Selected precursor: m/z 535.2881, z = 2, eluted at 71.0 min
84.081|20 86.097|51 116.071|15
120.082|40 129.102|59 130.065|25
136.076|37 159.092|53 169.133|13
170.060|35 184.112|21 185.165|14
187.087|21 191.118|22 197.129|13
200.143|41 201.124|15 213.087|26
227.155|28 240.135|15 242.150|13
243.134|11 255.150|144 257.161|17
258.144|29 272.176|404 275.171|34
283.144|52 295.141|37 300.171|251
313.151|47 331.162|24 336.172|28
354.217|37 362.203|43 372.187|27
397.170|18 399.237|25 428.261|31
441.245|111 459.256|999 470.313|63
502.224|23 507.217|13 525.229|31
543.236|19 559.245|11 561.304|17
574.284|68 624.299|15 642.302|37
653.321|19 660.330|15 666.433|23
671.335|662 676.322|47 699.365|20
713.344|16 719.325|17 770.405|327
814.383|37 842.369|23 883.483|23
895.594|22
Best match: WLVPDPSQK
Confidence: 99%
Alternatives: nothing close
Chemical formula: C50H76N12O14 | Precursor error: +1.2 ppm | Share of listed intensity explained: 76% | Backbone bonds with an ion: 7 of 8 | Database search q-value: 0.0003 | Order not shown by the fragments: Q8-K9
Assigned peaks: imm K-NH3 at 84.08, imm L/I at 86.10, y(1)-H2O at 129.10, imm W at 159.09, internal VP-CO at 169.13, internal VP at 197.13, internal PD at 213.09, y(2)-H2O at 257.16, y(2)-NH3 at 258.14, a(2) at 272.18, y(2) at 275.17, internal PSQ-H2O at 295.14, b(2) at 300.17, internal PSQ at 313.15, y(6)^2 at 336.17, y(3) at 362.20, internal PDPS at 397.17, b(3) at 399.24, y(4)-H2O at 441.25, y(4) at 459.26, internal PDPSQ at 525.23, y(5) at 574.28, y(6)-H2O at 653.32, y(6) at 671.34, y(7) at 770.41, y(8) at 883.48

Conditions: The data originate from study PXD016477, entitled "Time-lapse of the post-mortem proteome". This sample is of Mus musculus origin. Sample details: strain: CBB6F1; material: mandible (dentary); genotype: wild type; treatment: post-mortem at 21 °C; time: 24 h post-mortem. Enzyme: trypsin. Measurements were performed with Q Exactive as the instrument.